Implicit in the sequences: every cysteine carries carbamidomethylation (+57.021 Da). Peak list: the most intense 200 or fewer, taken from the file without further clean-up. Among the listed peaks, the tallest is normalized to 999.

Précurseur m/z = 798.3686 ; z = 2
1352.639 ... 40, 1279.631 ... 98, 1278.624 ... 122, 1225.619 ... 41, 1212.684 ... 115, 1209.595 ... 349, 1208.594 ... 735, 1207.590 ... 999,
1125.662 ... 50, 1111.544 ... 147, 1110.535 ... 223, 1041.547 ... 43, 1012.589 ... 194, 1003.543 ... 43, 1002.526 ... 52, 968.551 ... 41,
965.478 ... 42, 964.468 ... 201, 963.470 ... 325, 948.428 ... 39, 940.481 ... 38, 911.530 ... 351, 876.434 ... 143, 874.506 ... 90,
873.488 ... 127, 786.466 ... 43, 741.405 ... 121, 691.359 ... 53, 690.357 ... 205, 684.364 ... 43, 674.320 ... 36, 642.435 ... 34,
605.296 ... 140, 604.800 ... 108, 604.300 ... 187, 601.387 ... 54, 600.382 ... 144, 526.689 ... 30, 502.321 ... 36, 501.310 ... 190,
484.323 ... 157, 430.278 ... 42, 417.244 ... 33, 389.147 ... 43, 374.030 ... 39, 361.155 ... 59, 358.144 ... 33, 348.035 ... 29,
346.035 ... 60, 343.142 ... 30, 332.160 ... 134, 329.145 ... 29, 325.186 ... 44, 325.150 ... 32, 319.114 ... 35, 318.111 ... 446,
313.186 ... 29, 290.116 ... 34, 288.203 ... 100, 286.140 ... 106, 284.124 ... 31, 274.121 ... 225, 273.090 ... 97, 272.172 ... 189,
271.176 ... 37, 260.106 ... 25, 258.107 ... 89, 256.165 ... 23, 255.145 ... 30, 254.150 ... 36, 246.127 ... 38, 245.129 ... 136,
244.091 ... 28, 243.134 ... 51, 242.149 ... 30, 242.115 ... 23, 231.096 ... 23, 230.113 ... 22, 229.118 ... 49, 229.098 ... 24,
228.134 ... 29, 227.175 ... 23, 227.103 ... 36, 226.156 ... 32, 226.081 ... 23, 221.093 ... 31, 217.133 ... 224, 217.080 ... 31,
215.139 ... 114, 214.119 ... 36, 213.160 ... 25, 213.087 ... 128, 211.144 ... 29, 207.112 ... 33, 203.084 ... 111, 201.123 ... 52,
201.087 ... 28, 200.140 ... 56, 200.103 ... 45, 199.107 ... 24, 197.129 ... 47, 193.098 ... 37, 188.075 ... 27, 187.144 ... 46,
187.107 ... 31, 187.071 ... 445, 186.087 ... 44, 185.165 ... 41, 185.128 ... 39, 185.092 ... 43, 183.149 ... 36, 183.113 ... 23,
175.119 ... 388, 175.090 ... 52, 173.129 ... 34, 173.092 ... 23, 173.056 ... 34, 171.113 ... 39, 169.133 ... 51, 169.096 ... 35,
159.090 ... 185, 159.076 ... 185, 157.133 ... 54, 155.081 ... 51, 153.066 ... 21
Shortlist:
#1 GEMAPFSWSWELR (0.99)
Modified residues: none
Monoisotopic mass: 1594.7238 Da
Precursor error: -0.8 ppm
Bond coverage: 10 of 12
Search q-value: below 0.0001
Source protein: YicC family protein (SPO1944, Q5LS26)
Location: 13-25
Organism: Ruegeria pomeroyi
Order not shown by the fragments: G1-E2, S9-W10
Annotated peaks:
1207.590: y9
1208.594: y9 13C
318.111: b3
187.071: b2
175.119: y1
1209.595: y9 13C2
963.470: y7
274.121: SW internal
217.133: PF-CO internal
1110.535: y8
690.357: y5
964.468: y7 13C
604.300: y9^2+
159.090: imm W
159.076: a2
1111.544: y8 13C
876.434: y6
605.296: y9^2+ 13C2
245.129: PF internal
332.160: PFS internal
1278.624: y10
215.139: EL-CO internal
203.084: MA internal
604.800: y9^2+ 13C
288.203: y2
1279.631: y10 13C
361.155: a4
691.359: y5 13C
175.090: MA-CO internal
243.134: EL internal
389.147: b4
965.478: y7 13C2
271.176: y2-NH3
319.114: b3 13C
169.096: AP internal
290.116: a3
417.244: y3
188.075: b2 13C

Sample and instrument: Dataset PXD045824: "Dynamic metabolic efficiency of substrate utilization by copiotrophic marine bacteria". The study's record names Alteromonas macleodii and Ruegeria pomeroyi DSS-3. Experimental condition: strain: DSS-3; material: cells; medium: acetate. The protein sample was treated with trypsin for digestion. Acquisition was done on Orbitrap Fusion.